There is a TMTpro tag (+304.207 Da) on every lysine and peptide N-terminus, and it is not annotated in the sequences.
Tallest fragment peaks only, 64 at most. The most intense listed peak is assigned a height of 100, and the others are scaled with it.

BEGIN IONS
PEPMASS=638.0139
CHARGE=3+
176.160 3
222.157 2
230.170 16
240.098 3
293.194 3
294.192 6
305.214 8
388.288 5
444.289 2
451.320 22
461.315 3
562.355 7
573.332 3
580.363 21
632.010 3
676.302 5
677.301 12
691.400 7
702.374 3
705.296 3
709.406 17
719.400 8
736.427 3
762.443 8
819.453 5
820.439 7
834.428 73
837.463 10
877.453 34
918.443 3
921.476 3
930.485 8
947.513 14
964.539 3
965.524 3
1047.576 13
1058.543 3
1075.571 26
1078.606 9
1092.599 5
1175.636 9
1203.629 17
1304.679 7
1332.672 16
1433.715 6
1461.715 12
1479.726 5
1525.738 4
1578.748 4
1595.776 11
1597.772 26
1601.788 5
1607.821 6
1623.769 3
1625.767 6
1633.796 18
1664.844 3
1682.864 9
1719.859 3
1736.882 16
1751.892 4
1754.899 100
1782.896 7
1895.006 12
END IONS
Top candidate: REEDLQQEEK
Conf.: almost certain, 99%
Modifications: only the fixed ones
Elemental formula: C68[13C]14H136N18[15N]4O29
Bonds covered: 8 of 9
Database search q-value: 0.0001
Protein: Trichohyalin (Tchh, A0A0B4J1F9)
Residues: 545-554
Identified fragments: 451.32 (y1), 580.36 (y2), 709.41 (y3), 837.46 (y4), 965.52 (y5), 1078.61 (y6), 461.32 (b1), 719.40 (b3), 834.43 (b4), 947.51 (b5), 1075.57 (b6), 1203.63 (b7), 1332.67 (b8), 1461.72 (b9), 562.36 (y2-H2O), 819.45 (y4-H2O), 820.44 (y4-NH3), 1433.72 (y9-H2O), 573.33 (b2-NH3), 702.37 (b3-NH3), 930.49 (b5-NH3), 1058.54 (b6-NH3), 691.40 (a3), 1047.58 (a6), 1175.64 (a7), 1304.68 (a8), 632.01 (p-H2O+++), 305.21 (intact tag)

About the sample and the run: Organism: Mus musculus. Sample details: strain: C57BL/6J; genotype: wild type; mixed in run: ages 6, 15, 24 and 30 months. The protease here was trypsin. These spectra were measured on Orbitrap Fusion Lumos.